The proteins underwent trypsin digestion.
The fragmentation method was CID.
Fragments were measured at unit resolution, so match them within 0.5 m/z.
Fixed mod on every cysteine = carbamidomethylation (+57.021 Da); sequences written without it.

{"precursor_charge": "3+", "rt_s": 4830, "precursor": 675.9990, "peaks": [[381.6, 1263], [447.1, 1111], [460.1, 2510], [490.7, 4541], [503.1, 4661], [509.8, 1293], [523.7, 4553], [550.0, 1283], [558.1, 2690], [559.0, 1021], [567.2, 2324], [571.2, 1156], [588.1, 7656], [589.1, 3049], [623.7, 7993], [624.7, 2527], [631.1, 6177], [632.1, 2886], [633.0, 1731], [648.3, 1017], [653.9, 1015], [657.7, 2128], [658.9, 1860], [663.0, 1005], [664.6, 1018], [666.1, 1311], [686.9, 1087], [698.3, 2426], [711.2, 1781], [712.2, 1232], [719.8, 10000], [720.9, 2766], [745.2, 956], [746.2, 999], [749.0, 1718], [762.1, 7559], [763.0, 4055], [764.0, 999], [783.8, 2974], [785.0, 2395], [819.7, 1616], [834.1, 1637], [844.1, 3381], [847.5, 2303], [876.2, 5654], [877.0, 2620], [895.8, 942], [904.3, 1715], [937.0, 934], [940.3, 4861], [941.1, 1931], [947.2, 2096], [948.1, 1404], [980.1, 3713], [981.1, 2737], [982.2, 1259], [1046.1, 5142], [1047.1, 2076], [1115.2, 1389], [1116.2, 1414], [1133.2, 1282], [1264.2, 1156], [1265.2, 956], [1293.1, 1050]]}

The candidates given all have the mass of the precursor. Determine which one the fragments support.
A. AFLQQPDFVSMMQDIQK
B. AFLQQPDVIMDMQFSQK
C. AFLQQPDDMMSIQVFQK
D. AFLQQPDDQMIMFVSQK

Option A. The number of matched b and y ions is 17 for A, 6 for B, 12 for C and 6 for D.

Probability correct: 99%
Peaks accounted for: 381.6 -> y6^2, 447.1 -> y7^2, 460.1 -> b4, 490.7 -> y8^2, 503.1 -> y4, 523.7 -> b9^2, 558.1 -> b10-H2O^2, 567.2 -> b10^2, 588.1 -> b5, 589.1 -> b5 iso1, 623.7 -> b11-H2O^2, 631.1 -> y5, 632.1 -> y5 iso1, 698.3 -> b12^2, 719.8 -> y12^2, 745.2 -> y6-NH3, 762.1 -> y6, 763.0 -> y6 iso1, 783.8 -> y13^2, 819.7 -> b14^2, 876.2 -> b15^2, 904.3 -> y15^2, 940.3 -> b16^2, 947.2 -> b8, 948.1 -> b8 iso1